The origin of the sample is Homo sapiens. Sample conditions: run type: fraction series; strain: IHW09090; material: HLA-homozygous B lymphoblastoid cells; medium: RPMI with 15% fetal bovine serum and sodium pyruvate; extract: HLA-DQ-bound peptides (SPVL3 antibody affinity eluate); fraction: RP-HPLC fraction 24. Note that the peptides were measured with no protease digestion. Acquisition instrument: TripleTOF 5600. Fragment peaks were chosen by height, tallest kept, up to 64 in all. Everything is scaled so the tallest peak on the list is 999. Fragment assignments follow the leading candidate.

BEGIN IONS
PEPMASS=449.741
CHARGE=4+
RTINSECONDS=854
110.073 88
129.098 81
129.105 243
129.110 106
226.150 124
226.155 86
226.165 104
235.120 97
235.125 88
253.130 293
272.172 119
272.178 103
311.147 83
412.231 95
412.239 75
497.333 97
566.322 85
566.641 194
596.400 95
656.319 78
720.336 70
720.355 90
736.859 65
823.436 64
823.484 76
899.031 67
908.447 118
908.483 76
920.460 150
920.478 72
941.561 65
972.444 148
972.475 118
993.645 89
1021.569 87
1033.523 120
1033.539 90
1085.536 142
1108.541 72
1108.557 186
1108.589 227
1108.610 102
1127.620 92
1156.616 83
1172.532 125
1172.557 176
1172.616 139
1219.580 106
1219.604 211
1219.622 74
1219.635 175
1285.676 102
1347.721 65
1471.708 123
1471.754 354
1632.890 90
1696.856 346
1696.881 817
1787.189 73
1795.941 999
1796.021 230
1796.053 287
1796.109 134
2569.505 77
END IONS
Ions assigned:
253.130 y2
972.444 y8
1085.536 y9
1172.557 y10
1285.676 y11
1471.754 y12
1696.881 y14
235.120 y2-H2O
1632.890 y14-CH4SO
1795.941 precursor
412.231 internal PKW
110.073 immonium H
Assignment: VPKWISIM(ox)TERSVPH, high
Modified residues: oxidation on M8
Calculated mass: 1794.9451 Da
Share of listed intensity explained: 36%
Precursor neutral mass: 1794.935 Da